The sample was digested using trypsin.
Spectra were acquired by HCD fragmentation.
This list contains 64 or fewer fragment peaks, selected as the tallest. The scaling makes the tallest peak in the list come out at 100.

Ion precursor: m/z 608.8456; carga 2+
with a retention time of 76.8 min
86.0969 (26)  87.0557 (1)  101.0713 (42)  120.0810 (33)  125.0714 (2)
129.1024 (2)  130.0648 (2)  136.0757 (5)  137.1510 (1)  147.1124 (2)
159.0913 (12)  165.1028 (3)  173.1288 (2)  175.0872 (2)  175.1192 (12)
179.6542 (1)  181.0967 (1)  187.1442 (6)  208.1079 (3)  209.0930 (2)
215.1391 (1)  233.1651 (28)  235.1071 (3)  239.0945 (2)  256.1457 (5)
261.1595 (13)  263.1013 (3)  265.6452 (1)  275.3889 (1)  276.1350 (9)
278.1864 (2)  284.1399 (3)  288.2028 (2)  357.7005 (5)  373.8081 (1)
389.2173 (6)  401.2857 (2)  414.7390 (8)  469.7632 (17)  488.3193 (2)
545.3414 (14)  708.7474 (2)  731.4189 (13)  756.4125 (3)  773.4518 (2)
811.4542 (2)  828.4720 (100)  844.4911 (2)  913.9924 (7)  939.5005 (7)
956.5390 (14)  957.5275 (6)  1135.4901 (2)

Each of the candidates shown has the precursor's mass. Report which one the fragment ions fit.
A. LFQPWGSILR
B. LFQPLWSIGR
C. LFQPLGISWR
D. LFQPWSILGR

Which one? A, LFQPWGSILR. The b and y ion matches total 11 for A, 7 for B, 7 for C and 8 for D.

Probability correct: 99%
Annotation:
- y(7), 828.47
- imm Q, 101.07
- imm F, 120.08
- a(2), 233.17
- imm L/I, 86.10
- y(8)-H2O++, 469.76
- y(5), 545.34
- y(8), 956.54
- b(2), 261.16
- y(6), 731.42
- imm W, 159.09
- y(1), 175.12
- int FQ, 276.14
- y(7)++, 414.74
- y(8)-NH3, 939.50
- b(3), 389.22
- int PW-CO, 256.15
- y(6)-NH3++, 357.70
- int PW, 284.14
- y(4), 488.32
- y(2), 288.20
- y(7)-NH3, 811.45
- y(3), 401.29